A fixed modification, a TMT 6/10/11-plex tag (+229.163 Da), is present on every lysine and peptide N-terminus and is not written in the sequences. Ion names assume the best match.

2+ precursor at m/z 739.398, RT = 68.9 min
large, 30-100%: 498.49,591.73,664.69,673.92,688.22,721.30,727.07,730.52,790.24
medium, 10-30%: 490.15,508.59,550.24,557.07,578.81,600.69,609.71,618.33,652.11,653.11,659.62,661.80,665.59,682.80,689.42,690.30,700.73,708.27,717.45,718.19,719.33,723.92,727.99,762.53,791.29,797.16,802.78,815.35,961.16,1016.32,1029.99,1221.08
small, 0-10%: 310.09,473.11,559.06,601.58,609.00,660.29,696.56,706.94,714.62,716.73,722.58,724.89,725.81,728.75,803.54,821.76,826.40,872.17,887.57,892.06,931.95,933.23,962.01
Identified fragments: 688.22 -> y(6); 490.15 -> b(2) +IF; 790.24 -> b(4) +YH; 1016.32 -> b(6) +PE; 673.92 -> b(9)^2 +TTQ; 730.52 -> prec-18^2; 689.42 -> y(6) M+1; 791.29 -> b(4) M+1
Ranking:
1) IFYHPETTQL: 0.99
Modified residues: only the fixed ones
Chemical formula: C67[13C]4H105N14[15N]O19
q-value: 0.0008
Order taken from the database: I1-F2, Y3-H4, P5-E6, T7-Q9

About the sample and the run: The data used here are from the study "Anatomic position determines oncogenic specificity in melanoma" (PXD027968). The origin of the sample is Homo sapiens. The sample: strain: WM3918; material: melanoma cells; genotype: CRKL overexpression; extract: anti-V5 immunoprecipitation; multiplexed groups: V5-tagged CRKL bait (6 replicates) and untagged CRKL control (5 replicates). Digest: trypsin. Setup: Orbitrap Fusion Lumos, CID. Low-resolution MS/MS; allow 0.5 m/z on fragment masses.